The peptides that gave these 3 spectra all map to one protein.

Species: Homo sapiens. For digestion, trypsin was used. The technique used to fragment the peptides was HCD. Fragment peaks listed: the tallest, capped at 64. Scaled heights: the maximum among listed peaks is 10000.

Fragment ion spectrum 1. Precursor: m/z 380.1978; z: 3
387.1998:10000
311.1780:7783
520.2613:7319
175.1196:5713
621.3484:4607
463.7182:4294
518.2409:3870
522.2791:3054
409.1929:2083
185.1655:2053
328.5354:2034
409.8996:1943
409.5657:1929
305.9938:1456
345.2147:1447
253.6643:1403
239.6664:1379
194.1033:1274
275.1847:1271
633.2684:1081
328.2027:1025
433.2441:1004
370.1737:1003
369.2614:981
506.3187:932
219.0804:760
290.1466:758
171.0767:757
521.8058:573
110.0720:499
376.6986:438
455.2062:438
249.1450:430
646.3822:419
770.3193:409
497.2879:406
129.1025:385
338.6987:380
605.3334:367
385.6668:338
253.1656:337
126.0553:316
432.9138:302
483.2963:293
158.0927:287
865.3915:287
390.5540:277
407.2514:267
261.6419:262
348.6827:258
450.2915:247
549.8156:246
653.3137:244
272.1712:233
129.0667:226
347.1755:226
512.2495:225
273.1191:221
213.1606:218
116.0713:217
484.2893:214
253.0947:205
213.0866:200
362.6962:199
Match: VIRHDMPDR
ID confidence: almost certain
Next best: none
Peak assignments:
110.0720 → immonium H
158.0927 → y1-NH3
175.1196 → y1
185.1655 → a2
194.1033 → y3++
213.0866 → internal PD
213.1606 → b2
253.0947 → internal HD
253.6643 → b4++
273.1191 → y2-NH3
290.1466 → y2
311.1780 → b5++
347.1755 → y8+++
369.2614 → b3
370.1737 → y3-NH3
376.6986 → b6++
385.6668 → y6++
387.1998 → y3
407.2514 → internal IRH
409.1929 → internal RHD
455.2062 → y7-NH3++
463.7182 → y7++
506.3187 → b4
518.2409 → y4
520.2613 → y8++
522.2791 → internal IRHD
621.3484 → b5
633.2684 → y5

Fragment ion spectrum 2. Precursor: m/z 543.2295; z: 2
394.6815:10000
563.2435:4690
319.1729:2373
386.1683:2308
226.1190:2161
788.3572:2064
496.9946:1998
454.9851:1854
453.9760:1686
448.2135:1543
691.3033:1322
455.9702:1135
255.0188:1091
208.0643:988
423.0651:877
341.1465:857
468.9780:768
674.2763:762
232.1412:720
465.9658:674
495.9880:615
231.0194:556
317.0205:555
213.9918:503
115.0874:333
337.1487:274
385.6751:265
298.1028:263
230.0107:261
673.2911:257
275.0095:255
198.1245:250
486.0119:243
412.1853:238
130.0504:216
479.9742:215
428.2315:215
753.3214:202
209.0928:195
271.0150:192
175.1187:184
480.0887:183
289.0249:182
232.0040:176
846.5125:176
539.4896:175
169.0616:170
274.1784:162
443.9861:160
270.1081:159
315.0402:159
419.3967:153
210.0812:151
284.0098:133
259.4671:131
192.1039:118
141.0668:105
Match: [Gln->pyro-Glu]-QGEPQDESGR
ID confidence: almost certain
Next best: none
Peak assignments:
141.0668 → a2
169.0616 → b2
175.1187 → y1
198.1245 → internal PQ-CO
226.1190 → internal PQ
232.1412 → y2
270.1081 → a3
298.1028 → b3
319.1729 → y3
337.1487 → y6-H2O++
341.1465 → internal PQD
385.6751 → y7-H2O++
386.1683 → y7-NH3++
394.6815 → y7++
412.1853 → internal GEPQ
448.2135 → y4
563.2435 → y5
673.2911 → y6-H2O
674.2763 → y6-NH3
691.3033 → y6
788.3572 → y7

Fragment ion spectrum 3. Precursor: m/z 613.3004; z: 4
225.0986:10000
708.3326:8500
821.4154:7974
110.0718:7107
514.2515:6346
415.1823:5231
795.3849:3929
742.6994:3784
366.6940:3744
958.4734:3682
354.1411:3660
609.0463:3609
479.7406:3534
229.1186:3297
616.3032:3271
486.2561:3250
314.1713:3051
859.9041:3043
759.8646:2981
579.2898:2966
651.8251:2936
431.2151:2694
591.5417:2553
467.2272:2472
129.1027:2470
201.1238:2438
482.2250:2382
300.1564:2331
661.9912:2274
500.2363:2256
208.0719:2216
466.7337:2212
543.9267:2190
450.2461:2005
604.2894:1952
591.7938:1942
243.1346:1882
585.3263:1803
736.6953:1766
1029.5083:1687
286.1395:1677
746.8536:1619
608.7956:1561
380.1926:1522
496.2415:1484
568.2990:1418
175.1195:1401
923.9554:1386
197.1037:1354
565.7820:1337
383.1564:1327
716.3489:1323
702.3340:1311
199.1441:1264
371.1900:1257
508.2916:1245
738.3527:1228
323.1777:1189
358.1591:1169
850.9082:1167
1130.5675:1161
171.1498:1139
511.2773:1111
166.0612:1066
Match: SHEIHKEASEATTAHLEEFQR
ID confidence: almost certain
Next best: none
Peak assignments:
110.0718 → immonium H
175.1195 → y1
197.1037 → a2
225.0986 → b2
243.1346 → internal EI
354.1411 → b3
366.6940 → b6++
380.1926 → internal HEI
431.2151 → b7++
450.2461 → y3
466.7337 → b8++
467.2272 → b4
479.7406 → y7++
508.2916 → internal EIHK
543.9267 → b15+++
565.7820 → y9++
579.2898 → y4
591.5417 → y20++++
591.7938 → y20++++ isotope
604.2894 → b5
608.7956 → prec-H2O++++
609.0463 → prec-NH3++++
616.3032 → y10++
651.8251 → y11++
661.9912 → y17+++
702.3340 → b13-H2O++
708.3326 → y5
716.3489 → y12++
742.6994 → y19+++
746.8536 → b14++
759.8646 → y13++
795.3849 → y14++
821.4154 → y6
850.9082 → y15-H2O++
859.9041 → y15++
923.9554 → y16++
958.4734 → y7
1029.5083 → y8
1130.5675 → y9

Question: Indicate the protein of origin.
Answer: Orofacial cleft 1 candidate gene 1 protein (OFCC1, Q8IZS5).

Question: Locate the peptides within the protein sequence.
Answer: VIRHDMPDR (59-67), QGEPQDESGR (133-142), SHEIHKEASEATTAHLEEFQR (157-177).

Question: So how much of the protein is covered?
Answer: The sequence coverage is 40 of 231 residues, equal to 17%.